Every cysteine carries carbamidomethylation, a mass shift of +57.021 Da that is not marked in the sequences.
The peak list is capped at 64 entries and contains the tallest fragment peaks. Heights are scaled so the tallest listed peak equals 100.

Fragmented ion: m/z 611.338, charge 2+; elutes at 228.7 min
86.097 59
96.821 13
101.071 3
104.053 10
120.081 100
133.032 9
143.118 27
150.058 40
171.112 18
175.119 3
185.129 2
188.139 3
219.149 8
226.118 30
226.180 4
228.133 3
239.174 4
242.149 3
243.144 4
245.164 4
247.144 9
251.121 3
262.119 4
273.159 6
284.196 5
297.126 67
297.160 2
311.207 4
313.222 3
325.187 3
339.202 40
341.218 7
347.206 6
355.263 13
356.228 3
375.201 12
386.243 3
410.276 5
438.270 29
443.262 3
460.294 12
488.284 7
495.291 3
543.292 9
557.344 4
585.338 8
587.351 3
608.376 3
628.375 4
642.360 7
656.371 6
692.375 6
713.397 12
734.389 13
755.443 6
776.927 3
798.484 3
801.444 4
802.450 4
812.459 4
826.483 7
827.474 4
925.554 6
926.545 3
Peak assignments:
150.058 → y1 +M
297.126 → y2 +F
734.389 → y6
171.112 → b2 +GI
284.196 → b3 +L
341.218 → b4 +G
488.284 → b5 +F
585.338 → b6 +P
713.397 → b7 +Q
826.483 → b8 +I
925.554 → b9 +V
143.118 → a2
313.222 → a4
460.294 → a5
557.344 → a6
798.484 → a8
219.149 → internal VF-CO
226.118 → internal PQ
242.149 → internal QI
247.144 → internal VF
339.202 → internal PQI
438.270 → internal PQIV
86.097 → L/I immonium
101.071 → Q immonium
104.053 → M immonium
120.081 → F immonium
Best hit: GILGFPQIVFM (high)
Modifications: none; Elemental formula: C60H92N12O13S; Calculated monoisotopic mass: 1220.6628 Da; Matched intensity: 75%; Bonds covered: 9 of 10; Peptide ends: one end was not made by the enzyme; Order not shown by the fragments: G1-I2

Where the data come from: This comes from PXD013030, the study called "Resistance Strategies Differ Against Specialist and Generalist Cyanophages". Experimental condition: organism: Synechococcus; treatment: uninfected. Protein cleavage by trypsin. Instrument: Q Exactive, HCD.